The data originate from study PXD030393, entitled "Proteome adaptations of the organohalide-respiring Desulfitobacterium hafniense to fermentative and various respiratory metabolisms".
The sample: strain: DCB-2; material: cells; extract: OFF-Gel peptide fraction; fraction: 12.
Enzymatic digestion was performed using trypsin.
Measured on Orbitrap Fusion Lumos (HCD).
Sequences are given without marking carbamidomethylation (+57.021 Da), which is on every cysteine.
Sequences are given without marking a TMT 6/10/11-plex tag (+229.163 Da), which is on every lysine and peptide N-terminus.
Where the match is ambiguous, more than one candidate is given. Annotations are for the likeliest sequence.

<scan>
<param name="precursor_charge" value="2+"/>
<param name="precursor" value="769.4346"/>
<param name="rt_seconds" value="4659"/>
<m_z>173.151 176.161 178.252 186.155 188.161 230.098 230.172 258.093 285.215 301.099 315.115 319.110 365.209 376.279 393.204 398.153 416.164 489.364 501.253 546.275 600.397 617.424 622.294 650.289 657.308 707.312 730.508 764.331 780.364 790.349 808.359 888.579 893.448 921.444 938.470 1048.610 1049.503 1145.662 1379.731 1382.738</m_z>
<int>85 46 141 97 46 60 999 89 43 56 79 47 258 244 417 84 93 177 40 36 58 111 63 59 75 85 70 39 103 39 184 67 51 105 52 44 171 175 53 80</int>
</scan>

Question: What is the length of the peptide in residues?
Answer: The peptide has 9 residues.

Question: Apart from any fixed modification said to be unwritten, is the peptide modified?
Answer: The answer is yes: dioxidation on M1.

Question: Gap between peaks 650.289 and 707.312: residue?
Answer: Measured gap 57.023 versus residue mass 57.021: a match to glycine (G).

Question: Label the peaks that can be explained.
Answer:
376.279 → y1 +K
489.364 → y2 +L
617.424 → y3 +Q
730.508 → y4 +L
888.579 → y6 +GT
1048.610 → y7 +C
1145.662 → y8 +P
393.204 → b1 +M[Dioxidation]
650.289 → b3 +PC
707.312 → b4 +G
808.359 → b5 +T
921.444 → b6 +L
1049.503 → b7 +Q
600.397 → y3-NH3
790.349 → b5-H2O
365.209 → a1
622.294 → a3
780.364 → a5
893.448 → a6
230.098 → internal PC-CO
258.093 → internal PC
301.099 → internal CGT-H2O
315.115 → internal PCG
319.110 → internal CGT
416.164 → internal PCGT
657.308 → internal PCGTLQ
230.172 → tag ion

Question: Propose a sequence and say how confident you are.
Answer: M[Dioxidation]PCGTLQLK
Assignment confidence: 90%

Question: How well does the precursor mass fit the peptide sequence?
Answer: The computed m/z is 769.4278; the error is therefore +8.9 ppm.

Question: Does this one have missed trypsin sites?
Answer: None present.